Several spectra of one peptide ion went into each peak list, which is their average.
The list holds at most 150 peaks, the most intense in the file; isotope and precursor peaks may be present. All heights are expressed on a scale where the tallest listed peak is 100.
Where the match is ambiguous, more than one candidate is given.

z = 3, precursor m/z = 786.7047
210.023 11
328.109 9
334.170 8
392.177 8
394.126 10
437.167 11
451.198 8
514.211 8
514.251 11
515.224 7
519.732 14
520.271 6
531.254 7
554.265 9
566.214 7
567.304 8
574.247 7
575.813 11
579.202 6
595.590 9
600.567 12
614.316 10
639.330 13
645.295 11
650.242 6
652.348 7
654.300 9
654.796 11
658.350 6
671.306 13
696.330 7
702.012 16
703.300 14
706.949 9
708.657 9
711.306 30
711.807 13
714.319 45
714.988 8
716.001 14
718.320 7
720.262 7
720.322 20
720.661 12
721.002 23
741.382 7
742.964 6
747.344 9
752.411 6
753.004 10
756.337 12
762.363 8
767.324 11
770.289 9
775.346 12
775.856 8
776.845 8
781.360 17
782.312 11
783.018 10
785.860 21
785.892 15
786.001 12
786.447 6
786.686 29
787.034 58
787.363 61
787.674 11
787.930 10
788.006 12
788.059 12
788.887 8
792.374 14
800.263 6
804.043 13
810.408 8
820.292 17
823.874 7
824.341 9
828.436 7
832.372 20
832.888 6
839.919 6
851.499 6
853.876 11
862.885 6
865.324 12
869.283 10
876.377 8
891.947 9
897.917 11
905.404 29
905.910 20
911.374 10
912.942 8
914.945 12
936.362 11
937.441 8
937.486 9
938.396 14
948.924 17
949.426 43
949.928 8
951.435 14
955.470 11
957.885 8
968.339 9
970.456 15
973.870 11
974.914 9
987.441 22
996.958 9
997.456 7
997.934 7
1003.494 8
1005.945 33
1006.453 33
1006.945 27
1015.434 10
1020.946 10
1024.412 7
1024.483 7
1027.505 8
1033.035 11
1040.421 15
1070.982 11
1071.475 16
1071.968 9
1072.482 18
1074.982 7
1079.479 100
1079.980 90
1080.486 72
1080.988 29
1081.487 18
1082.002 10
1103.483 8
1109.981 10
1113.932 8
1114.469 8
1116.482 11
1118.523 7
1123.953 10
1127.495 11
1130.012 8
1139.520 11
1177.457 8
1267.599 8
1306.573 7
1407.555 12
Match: TVFNSFLQDEHSSDVSYNIR [highly likely]
Modified residues: none; Calculated mass: 2357.0924 Da; Matched intensity: 40%; Bond coverage: 11 of 19; Stretches of unproven order: E10-S12, S13-V15, S16-R20
Peak labels:
m/z 531.254: b5-H2O
m/z 645.295: y11-NH3++
m/z 652.348: y5
m/z 696.330: b6
m/z 703.300: b12++
m/z 711.306: y12++
m/z 711.807: y12++ M+1
m/z 753.004: y19+++
m/z 775.346: y13++
m/z 775.856: y13++ M+1
m/z 786.686: prec+++
m/z 787.034: prec+++ M+1
m/z 787.363: prec+++ M+2
m/z 792.374: b7-NH3
m/z 853.876: b15++
m/z 905.404: y15++
m/z 905.910: y15++ M+1
m/z 937.486: b8
m/z 948.924: y16++
m/z 996.958: y17-H2O++
m/z 997.456: y17-H2O++ M+1
m/z 1005.945: y17++
m/z 1006.453: y17++ M+1
m/z 1006.945: y17++ M+2
m/z 1070.982: y18-NH3++
m/z 1071.475: y18-NH3++ M+1
m/z 1071.968: y18-NH3++ M+2
m/z 1072.482: y18-NH3++ M+3
m/z 1079.479: y18++
m/z 1079.980: y18++ M+1
m/z 1080.486: y18++ M+2
m/z 1080.988: y18++ M+3
m/z 1306.573: y11

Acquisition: Taxonomy: Zea mays. Precursor fragmentation: CID.